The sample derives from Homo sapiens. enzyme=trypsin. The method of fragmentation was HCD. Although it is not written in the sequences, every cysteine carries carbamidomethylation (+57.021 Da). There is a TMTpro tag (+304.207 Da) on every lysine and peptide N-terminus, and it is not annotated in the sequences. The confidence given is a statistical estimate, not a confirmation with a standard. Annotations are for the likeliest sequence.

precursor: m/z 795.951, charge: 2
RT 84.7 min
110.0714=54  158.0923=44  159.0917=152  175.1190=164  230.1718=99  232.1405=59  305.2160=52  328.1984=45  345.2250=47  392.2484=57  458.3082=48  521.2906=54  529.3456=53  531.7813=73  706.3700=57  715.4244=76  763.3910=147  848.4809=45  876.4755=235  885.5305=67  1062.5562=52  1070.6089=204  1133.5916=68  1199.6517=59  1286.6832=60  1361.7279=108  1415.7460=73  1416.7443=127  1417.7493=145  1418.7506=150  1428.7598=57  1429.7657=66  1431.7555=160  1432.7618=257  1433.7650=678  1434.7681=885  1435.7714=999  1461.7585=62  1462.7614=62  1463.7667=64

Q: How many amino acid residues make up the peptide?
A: Length: 12 residues.

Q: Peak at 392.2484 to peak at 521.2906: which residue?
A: Measured gap 129.0422 versus residue mass 129.0426: a match to glutamate (E).

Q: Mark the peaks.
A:
  175.1190 y1+ +R
  232.1405 y2+ +G
  345.2250 y3+ +L
  458.3082 y4+ +L
  529.3456 y5+ +A
  715.4244 y6+ +W
  885.5305 y8+ +GI
  1070.6089 y10+ +GQ
  1199.6517 y11+ +E
  392.2484 b1+ +S
  521.2906 b2+ +E
  706.3700 b4+ +GQ
  763.3910 b5+ +G
  876.4755 b6+ +I
  1062.5562 b7+ +W
  1133.5916 b8+ +A
  158.0923 y1-NH3+
  328.1984 y3-NH3+
  848.4809 a6+
  159.0917 immonium W
  305.2160 whole tag

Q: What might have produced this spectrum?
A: SEGQGIWALLGR (prob. 0.99)

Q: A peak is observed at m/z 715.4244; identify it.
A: Ion: y6+. m/z: 715.4244. Corresponds to the last 6 residues (WALLGR), charge 1+.

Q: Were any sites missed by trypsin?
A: Count: 0.

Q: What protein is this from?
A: PHD finger protein 14 (PHF14, O94880), residues 677 to 688.

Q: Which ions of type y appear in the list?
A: y1, y2, y3, y4, y5, y6, y8, y10 and y11.